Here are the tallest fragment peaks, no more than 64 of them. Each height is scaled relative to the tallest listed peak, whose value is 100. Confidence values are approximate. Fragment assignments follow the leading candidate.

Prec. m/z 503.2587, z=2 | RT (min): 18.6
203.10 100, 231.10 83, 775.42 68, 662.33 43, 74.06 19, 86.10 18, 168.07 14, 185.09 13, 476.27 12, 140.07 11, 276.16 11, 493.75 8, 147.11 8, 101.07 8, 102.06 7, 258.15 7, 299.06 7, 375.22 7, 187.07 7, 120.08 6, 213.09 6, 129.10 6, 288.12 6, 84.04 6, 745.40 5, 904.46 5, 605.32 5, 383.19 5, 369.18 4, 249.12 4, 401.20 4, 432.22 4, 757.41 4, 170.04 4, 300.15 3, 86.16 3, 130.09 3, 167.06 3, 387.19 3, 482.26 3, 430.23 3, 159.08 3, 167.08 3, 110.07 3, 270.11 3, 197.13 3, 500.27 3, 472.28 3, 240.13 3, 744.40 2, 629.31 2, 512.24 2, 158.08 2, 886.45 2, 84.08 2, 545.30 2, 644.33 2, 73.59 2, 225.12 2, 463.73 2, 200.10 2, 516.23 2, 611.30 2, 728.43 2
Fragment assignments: 203.10: a2, 231.10: b2, 775.42: y7, 662.33: y6, 74.06: a1, 86.10: Imm-L/I, 476.27: y4, 276.16: y2, 147.11: y1, 102.06: Imm-E, 258.15: y2-H2O, 375.22: y3, 187.07: internal GE, 213.09: b2-H2O, 129.10: y1-H2O, 288.12: internal GET, 84.04: Imm-E-H2O, 904.46: y8, 605.32: y5, 383.19: b4-H2O, 401.20: b4, 757.41: y7-H2O, 300.15: internal ELG, 130.09: y1-NH3, 387.19: internal GETV, 159.08: internal GE-CO, 270.11: internal GET-H2O, 512.24: b5-H2O, 886.45: y8-H2O, 84.08: Imm-K-NH3, 644.33: y6-H2O
Best candidate: TELGETVEK
Confidence: near certain, 99%
PTMs: none
Chemical formula: C42H72N10O18
Protein: Ribosome hibernation promoting factor (hpf, A1B597)
Residues: 22-30

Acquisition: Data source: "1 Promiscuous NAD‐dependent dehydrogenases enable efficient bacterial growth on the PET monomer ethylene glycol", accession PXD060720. The sample under study is from Paracoccus denitrificans SD1. Sample conditions: material: cells. The enzyme used for digestion was trypsin. Acquired on Orbitrap Exploris 480 with HCD.